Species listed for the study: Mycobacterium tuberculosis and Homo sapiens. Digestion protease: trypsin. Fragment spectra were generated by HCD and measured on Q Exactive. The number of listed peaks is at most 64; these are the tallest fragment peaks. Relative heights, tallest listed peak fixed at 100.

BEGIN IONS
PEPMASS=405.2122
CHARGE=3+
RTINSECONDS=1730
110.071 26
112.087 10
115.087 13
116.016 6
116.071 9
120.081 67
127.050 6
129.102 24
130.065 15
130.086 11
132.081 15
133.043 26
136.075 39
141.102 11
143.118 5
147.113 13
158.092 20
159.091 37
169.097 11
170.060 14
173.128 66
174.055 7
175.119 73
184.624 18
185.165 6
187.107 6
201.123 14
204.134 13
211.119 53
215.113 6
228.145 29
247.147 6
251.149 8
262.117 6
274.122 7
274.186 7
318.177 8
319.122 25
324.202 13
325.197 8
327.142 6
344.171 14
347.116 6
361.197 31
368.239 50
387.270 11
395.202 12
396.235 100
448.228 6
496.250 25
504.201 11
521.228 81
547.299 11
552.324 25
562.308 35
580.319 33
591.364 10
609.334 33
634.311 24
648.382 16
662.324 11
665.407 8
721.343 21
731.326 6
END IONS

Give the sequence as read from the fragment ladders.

Precursor m/z 405.2122, charge 3+, neutral mass 1212.615 Da.

Beginning at water plus a proton (19.018), read the y ions from the C-terminus:
y1 175.119: +156.101 = R
y2 361.197: +186.078 = W
y3 521.228: +160.031 = C(+57.02)
y4 634.311: +113.083 = L/I
y5 721.343: +87.032 = S
MH+ exceeds the last y ion by 492.28, corresponding to an open gap

We read the b series from the N-terminus, starting from a proton (1.007):
b2 228.145: +227.138 = tentatively A + R, or L/I + N, or Q + V, order unknown
b3 325.197: +97.052 = P
b4 396.235: +71.038 = A
b6 580.319: +184.084 = tentatively P + S, order unknown

Given the precursor mass, the b ion at 396.235 and the y ion at 721.343 break bonds that are 97.05 apart: P

Result: <gap 227.138>PAPSLC[Carbamidomethyl]WR, incomplete where a mass is shown. Leu and Ile weigh the same, so both are written L.

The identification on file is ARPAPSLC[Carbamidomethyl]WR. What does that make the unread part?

AR accounts for the 227.138 gap (calc. 227.138).
Calculated mass 1212.619 Da; observed 1212.615 Da.

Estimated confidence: 99%
Assignments:
175.119 y1
361.197 y2
521.228 y3
634.311 y4
721.343 y5
228.145 b2
325.197 b3
396.235 b4
247.147 b5^2
580.319 b6
158.092 y1-NH3
344.171 y2-NH3
504.201 y3-NH3
211.119 b2-NH3
562.308 b6-H2O
368.239 a4
552.324 a6
141.102 PA-CO internal
169.097 PA internal
173.128 SL-CO internal
201.123 SL internal
274.122 LC[Carbamidomethyl] internal
319.122 C[Carbamidomethyl]W-CO internal
347.116 C[Carbamidomethyl]W internal
112.087 R-NH3 immonium
133.043 C(cam) immonium
159.091 W immonium